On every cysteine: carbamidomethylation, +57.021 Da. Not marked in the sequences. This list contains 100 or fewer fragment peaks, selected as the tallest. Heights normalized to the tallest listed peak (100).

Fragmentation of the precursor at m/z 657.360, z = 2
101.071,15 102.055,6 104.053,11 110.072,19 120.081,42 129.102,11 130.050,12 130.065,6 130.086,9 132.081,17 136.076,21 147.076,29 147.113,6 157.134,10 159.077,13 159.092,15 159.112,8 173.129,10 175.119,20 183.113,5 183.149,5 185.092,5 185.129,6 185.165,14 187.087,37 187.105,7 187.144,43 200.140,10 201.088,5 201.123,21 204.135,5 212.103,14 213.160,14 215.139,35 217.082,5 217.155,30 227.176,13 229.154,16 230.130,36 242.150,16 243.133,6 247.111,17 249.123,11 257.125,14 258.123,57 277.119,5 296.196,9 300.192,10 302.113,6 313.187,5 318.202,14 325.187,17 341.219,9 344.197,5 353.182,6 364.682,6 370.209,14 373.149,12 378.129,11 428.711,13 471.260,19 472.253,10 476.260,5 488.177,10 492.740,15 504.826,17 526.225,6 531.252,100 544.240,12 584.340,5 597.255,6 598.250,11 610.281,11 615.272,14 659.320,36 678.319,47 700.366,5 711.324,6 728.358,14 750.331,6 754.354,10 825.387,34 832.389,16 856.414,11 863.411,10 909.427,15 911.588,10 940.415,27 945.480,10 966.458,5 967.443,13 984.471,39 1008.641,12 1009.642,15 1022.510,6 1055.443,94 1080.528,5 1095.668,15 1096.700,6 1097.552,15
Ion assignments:
m/z 217.155: y2
m/z 159.077: b2
m/z 544.240: b6
m/z 615.272: b7
m/z 728.358: b8
m/z 856.414: b9
m/z 984.471: b10
m/z 1097.552: b11
m/z 212.103: b3-H2O
m/z 526.225: b6-H2O
m/z 597.255: b7-H2O
m/z 598.250: b7-NH3
m/z 711.324: b8-NH3
m/z 966.458: b10-H2O
m/z 967.443: b10-NH3
m/z 1080.528: b11-NH3
m/z 700.366: a8
m/z 101.071: imm. Q
m/z 102.055: imm. E
ID: SAAENAALQQLVV [very likely]
Calculated mass: 1312.6987 Da; Intensity explained: 15%; From protein: Pulmonary surfactant-associated protein D (SFTPD, P35247); Specificity: one end was not made by the enzyme; Residues whose order the peaks leave open: S1-A2, A3-A6

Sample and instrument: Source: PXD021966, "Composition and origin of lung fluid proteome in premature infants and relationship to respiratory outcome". Biological source: Homo sapiens. Global proteomics of tracheal aspirate and plasma from intubated extremely premature infants with lung injury, to find the composition and origin of lung fluid proteins and candidate biomarkers of later respiratory outcome. This deposit contains tracheal aspirate and plasma runs from different infants. Proteolysis: trypsin. Precursors were fragmented using HCD; instrument: Q Exactive.